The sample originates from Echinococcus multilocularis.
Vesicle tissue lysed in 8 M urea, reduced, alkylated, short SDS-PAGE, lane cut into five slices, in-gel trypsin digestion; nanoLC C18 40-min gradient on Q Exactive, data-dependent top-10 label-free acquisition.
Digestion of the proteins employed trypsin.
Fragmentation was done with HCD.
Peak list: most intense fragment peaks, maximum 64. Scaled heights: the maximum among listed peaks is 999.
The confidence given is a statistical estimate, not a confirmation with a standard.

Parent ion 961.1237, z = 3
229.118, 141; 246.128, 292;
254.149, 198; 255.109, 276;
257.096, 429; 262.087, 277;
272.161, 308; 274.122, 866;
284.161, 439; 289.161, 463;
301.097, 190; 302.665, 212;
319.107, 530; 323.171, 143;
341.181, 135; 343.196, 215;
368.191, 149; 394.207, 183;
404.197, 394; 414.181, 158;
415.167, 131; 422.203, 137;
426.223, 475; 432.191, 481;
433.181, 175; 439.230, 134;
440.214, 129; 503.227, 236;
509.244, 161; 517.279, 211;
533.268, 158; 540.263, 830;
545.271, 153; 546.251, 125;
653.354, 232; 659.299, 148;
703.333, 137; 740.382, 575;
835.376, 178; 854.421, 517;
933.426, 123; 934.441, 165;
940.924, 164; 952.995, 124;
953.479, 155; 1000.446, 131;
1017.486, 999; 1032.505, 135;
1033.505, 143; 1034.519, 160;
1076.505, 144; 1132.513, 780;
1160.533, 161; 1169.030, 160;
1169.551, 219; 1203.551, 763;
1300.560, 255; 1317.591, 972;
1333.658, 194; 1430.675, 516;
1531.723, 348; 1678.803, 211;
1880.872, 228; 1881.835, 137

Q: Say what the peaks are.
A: 246.128 a2; 254.149 int(TGL-H2O); 262.087 int(C[Carbamidomethyl]T); 272.161 int(TGL); 274.122 b2; 289.161 y2; 301.097 int(C[Carbamidomethyl]TG-H2O); 319.107 int(C[Carbamidomethyl]TG); 343.196 int(TGLA); 404.197 a4; 414.181 b4-H2O; 426.223 y3; 432.191 b4; 509.244 y8^2+; 517.279 a5; 540.263 y4; 545.271 b5; 653.354 y5; 659.299 y11^2+; 740.382 y6; 854.421 y7; 940.924 y16^2+; 1000.446 y8-NH3; 1017.486 y8; 1076.505 y19^2+; 1132.513 y9; 1160.533 y21-NH3^2+; 1169.030 y21^2+; 1203.551 b12; 1300.560 y11-NH3; 1317.591 y11; 1430.675 y12; 1531.723 y13; 1678.803 b16; 1880.872 y16

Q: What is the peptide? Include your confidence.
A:
1. IC[Carbamidomethyl]TGLANGTISDFTLNADYNSINHNR, firm